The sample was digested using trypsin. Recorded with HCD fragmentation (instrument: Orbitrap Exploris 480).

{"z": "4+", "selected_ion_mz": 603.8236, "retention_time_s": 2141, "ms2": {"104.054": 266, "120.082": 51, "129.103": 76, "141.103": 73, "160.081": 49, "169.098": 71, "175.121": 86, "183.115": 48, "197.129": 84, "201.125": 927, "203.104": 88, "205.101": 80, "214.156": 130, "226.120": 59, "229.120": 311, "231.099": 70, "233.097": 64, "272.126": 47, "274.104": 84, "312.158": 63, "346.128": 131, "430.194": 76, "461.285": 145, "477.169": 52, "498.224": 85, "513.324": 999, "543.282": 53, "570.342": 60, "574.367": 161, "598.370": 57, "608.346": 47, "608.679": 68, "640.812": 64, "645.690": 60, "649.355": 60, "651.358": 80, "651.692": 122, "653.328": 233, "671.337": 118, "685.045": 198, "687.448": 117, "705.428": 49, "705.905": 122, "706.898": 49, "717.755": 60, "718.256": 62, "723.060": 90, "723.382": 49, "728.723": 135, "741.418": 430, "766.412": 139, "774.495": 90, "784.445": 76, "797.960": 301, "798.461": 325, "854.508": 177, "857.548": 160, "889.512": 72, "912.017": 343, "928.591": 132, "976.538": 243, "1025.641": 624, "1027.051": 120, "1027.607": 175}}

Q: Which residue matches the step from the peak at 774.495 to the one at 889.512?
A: gap=115.017; residue=aspartate (D); residue mass=115.027

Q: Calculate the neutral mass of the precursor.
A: 2411.265 Da, from (m/z − 1.00728) × 4.

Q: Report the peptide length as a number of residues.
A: 21 residues.

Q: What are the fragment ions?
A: 104.054 = M immonium, 175.121 = y1, 201.125 = a2, 203.104 = TE-CO internal, 205.101 = MT-CO internal, 229.120 = b2, 231.099 = TE internal, 233.097 = MT internal, 346.128 = TED internal, 461.285 = y4, 477.169 = MTED internal, 574.367 = y5, 608.346 = y16(3+), 608.679 = y16(3+)+i, 649.355 = y11(2+), 651.358 = y17(3+), 651.692 = y17(3+)+i, 685.045 = y18(3+), 687.448 = y6, 705.905 = y12(2+), 728.723 = y19(3+), 741.418 = y13(2+), 766.412 = y20(3+), 774.495 = y7, 797.960 = y14(2+), 798.461 = y14(2+)+i, 854.508 = y15(2+), 889.512 = y8, 912.017 = y16(2+), 976.538 = y17(2+), 1027.051 = y18(2+)

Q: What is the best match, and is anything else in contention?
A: DLMTEDLIALRHDDSLLSAKR 99%
Probable co-eluting peptide: QLSADVGIPAGLIELGKK [z=3] - 671.337 = b7, 857.548 = y8, 928.591 = y9, 1025.641 = y10